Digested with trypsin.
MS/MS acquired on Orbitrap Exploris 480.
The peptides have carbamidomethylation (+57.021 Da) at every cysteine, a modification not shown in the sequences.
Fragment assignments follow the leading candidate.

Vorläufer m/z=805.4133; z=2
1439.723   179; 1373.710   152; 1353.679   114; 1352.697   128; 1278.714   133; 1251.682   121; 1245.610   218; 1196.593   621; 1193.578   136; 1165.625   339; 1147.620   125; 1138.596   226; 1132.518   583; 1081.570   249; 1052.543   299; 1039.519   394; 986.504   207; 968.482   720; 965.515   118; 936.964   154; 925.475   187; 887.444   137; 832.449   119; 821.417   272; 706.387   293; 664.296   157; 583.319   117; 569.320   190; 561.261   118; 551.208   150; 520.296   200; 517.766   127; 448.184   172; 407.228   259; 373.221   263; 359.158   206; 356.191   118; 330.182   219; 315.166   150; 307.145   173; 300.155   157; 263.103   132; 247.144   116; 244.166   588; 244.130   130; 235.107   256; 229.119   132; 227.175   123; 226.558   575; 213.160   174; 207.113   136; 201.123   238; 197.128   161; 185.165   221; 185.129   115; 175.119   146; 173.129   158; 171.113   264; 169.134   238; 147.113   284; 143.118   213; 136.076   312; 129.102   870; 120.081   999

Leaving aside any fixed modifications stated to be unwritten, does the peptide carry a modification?
Negative.

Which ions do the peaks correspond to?
175.12 y1 +R | 373.22 y3 +PT | 706.39 y6 +SVF | 821.42 y7 +D | 968.48 y8 +F | 1081.57 y9 +I | 1196.59 y10 +D | 1352.70 y12 +GV | 1439.72 y13 +S | 171.11 b2 +VA | 315.17 b4 +SG | 356.19 y3-NH3 | 143.12 a2 | 244.13 int SGV | 359.16 int SGVD | 120.08 F immonium

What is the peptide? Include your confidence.
VASGVDIFDSVFPTR (very high)